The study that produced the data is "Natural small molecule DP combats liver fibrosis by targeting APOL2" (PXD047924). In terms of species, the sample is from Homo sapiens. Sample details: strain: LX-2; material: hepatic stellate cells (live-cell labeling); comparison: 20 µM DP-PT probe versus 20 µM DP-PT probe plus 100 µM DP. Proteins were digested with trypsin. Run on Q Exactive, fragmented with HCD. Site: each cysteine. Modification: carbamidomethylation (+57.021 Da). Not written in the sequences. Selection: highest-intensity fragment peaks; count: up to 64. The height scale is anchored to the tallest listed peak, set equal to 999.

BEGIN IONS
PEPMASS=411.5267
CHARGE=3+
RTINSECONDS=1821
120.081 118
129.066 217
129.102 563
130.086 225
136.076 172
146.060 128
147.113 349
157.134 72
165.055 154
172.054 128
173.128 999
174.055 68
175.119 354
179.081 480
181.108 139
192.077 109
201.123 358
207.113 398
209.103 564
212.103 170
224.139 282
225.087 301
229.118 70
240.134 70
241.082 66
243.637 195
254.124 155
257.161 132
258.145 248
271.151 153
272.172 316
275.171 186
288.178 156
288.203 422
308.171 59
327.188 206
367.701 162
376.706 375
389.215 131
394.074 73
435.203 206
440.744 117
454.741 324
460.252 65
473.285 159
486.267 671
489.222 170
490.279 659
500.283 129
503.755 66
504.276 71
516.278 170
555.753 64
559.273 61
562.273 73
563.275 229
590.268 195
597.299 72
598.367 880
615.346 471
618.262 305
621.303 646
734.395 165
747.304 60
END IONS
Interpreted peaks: 147.113 is y1; 275.171 is y2; 389.215 is y3; 486.267 is y4; 243.637 is y4++; 271.151 is b2; 489.222 is b3; 618.262 is b4; 747.304 is b5; 129.102 is y1-H2O; 130.086 is y1-NH3; 257.161 is y2-H2O; 258.145 is y2-NH3; 597.299 is y5-H2O; 254.124 is b2-NH3; 590.268 is a4
What it could be:
1) NRW[Dioxidation]EEPNQK (high)
Calculated monoisotopic mass: 1231.5582 Da
Mass error: +0.1 ppm
Bond coverage: 7 of 8
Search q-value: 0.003
From protein: Complement C3 (C3, Q2UVX4)
Location: 1217-1225
Organism: Bos taurus
Precursor neutral mass: 1231.558 Da